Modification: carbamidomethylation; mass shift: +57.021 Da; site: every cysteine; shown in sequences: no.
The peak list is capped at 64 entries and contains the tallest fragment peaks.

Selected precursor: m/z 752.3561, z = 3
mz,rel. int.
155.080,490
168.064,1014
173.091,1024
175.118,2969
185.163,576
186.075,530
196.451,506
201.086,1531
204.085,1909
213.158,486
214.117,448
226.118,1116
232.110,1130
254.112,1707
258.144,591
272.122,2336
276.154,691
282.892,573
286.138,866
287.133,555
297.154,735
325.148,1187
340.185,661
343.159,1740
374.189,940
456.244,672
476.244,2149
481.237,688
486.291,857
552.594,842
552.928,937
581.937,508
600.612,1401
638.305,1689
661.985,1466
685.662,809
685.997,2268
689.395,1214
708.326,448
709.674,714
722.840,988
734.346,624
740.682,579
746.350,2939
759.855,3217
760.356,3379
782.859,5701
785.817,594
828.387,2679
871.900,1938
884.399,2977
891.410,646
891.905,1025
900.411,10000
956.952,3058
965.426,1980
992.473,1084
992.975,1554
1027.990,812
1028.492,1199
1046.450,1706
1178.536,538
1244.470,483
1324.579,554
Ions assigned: 175.118 = y1+ +R; 476.244 = y4+ +TAE; 374.189 = y6++ +RD; 481.237 = y8++ +VD; 759.855 = y14++; 828.387 = y15++ +H; 871.900 = y16++ +S; 900.411 = y17++ +G; 956.952 = y18++ +L; 992.473 = y19++ +A; 661.985 = y19+++; 1027.990 = y20++ +A; 685.662 = y20+++; 201.086 = b2+ +EA; 272.122 = b3+ +A; 343.159 = b4+ +A; 456.244 = b5+ +L; 287.133 = y2-NH3+; 722.840 = y13-NH3++; 891.410 = y17-H2O++; 891.905 = y17-NH3++; 254.112 = b3-H2O+; 325.148 = b4-H2O+; 173.091 = a2+; 746.350 = prec-H2O+++; 214.117 = int(AAA); 258.144 = int(LGS); 760.356 = y14++ isotope; 992.975 = y19++ isotope; 1028.492 = y20++ isotope
Possible peptides:
  EAAALGSHGNSAVEVDRDTAER, almost certain, 99%
Modified residues: none; Molecular formula: C90H147N31O37; Bonds covered: 11 of 21; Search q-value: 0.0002; Taxon: Sparus aurata; Observed mass: 2254.046 Da; Order taken from the database: E1-A2, G9-E14, V15-D16, R17-D18, T19-E21

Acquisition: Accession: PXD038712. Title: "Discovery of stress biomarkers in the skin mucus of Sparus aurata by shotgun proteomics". The sample was prepared from Sparus aurata. Sample conditions: material: skin mucus; treatment: hypoxia. The enzyme used for digestion was trypsin. The measurements were made on Q Exactive.